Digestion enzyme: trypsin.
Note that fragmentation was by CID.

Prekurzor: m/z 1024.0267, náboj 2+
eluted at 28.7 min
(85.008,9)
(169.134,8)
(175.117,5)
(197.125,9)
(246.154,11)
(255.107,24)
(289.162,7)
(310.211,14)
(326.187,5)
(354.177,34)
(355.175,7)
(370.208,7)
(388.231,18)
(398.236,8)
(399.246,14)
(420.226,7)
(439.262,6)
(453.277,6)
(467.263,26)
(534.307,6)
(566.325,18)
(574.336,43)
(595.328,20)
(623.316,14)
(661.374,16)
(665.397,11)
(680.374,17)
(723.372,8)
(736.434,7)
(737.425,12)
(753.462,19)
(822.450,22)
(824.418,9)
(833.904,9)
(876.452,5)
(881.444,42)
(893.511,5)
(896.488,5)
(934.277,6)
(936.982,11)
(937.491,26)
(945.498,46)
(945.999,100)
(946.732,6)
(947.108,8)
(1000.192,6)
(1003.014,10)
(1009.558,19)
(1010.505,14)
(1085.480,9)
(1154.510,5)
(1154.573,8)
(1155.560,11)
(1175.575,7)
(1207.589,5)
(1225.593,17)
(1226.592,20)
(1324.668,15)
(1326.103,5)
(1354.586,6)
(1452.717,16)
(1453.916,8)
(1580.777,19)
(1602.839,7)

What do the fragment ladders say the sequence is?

With a charge of 2+, the precursor at m/z 1024.0267 amounts to 2046.039 Da as a neutral molecule.

y ions read from the C-terminal end; the starting point is water plus a proton (19.018):
y1 175.117: +156.099 = R
y2 289.162: +114.045 = N
y3 388.231: +99.069 = V
y5 574.336: +186.105 = perhaps S + V (order unknown)
y6 661.374: +87.038 = S
y7 824.418: +163.044 = Y
y8 881.444: +57.026 = G
y10 1154.573: +273.129 = perhaps C(+57.02) + L/I, or S + W (order unknown)
y11 1225.593: +71.020 = A
y12 1324.668: +99.075 = V
y13 1452.717: +128.049 = Q
y14 1580.777: +128.060 = Q
Beyond the last y ion, up to the whole peptide (MH+): 466.27 = a gap (residues unknown)

For the b series, read from the N-terminus and start from a proton (1.007):
b 255.107: +254.100 = a gap (residues unknown)
b 354.177: +99.070 = V
b 467.263: +113.086 = L/I
b 595.328: +128.065 = Q
b 723.372: +128.044 = Q
b 822.450: +99.078 = V

Reading, N- to C-terminus: {254.100}VLQQVA{273.129}GYS{186.105}VNR (unresolved stretches are given as masses). L is written for L/I.

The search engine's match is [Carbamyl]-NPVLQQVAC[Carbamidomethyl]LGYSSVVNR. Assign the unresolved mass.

The gap of 254.100 is [Carbamyl]-NP, calculated 254.102.
The gap of 273.129 is C[Carbamidomethyl]L, calculated 273.115.
The gap of 186.105 is SV, calculated 186.100.
Whole peptide: calculated 2046.032 Da, measured 2046.039.

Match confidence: 0.85
Fragment ions: 945.999 y17(2+) M+1 | 945.498 y17(2+) | 574.336 y5 | 881.444 y8 | 354.177 b3 | 467.263 b4 | 255.107 b2 | 822.450 b7 | 595.328 b5 | 1226.592 y11 M+1 | 1580.777 y14 | 388.231 y3 | 1225.593 y11 | 661.374 y6 | 1452.717 y13 | 1324.668 y12 | 310.211 int. PVL | 936.982 y17-NH3(2+) | 665.397 int. PVLQQV | 824.418 y7 | 1154.573 y10 | 723.372 b6 | 370.208 int. LQQ | 289.162 y2 | 1207.589 y11-H2O | 175.117 y1 | 876.452 b8-NH3 | 326.187 a3